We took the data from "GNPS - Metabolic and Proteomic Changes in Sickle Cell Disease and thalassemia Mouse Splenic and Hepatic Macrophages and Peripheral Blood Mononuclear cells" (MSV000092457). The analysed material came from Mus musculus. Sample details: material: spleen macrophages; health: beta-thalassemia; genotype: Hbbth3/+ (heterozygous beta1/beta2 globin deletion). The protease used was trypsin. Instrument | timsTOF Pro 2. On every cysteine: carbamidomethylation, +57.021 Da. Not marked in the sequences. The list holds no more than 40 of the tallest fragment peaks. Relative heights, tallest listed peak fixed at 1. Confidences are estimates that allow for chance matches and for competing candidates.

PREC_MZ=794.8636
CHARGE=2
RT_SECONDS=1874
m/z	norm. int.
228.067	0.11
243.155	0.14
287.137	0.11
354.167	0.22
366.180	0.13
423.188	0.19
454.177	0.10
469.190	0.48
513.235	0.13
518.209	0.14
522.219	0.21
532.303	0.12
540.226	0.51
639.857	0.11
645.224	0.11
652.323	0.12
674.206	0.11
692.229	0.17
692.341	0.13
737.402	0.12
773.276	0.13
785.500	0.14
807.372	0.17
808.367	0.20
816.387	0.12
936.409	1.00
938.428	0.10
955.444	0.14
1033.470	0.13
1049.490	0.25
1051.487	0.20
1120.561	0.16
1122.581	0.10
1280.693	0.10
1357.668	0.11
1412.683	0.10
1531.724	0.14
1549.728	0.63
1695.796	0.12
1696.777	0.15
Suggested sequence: (-17.03)-QLEDAIEDCTNAVK (confidence 0.99)
Explained intensity: 42%
Backbone bonds with an ion: 7 of 13
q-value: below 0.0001
Protein: DnaJ homolog subfamily C member 7 (Dnajc7, Q9QYI3)
Neutral mass: 1587.713 Da
Order taken from the database: Q1-E3, T10-K14
Fragment annotation: 532.30: y(5)+ | 692.34: y(6)+ | 807.37: y(7)+ | 936.41: y(8)+ | 1049.49: y(9)+ | 354.17: b(3)+ | 469.19: b(4)+ | 540.23: b(5)+ | 522.22: b(5)-H2O+ | 287.14: internal-TNA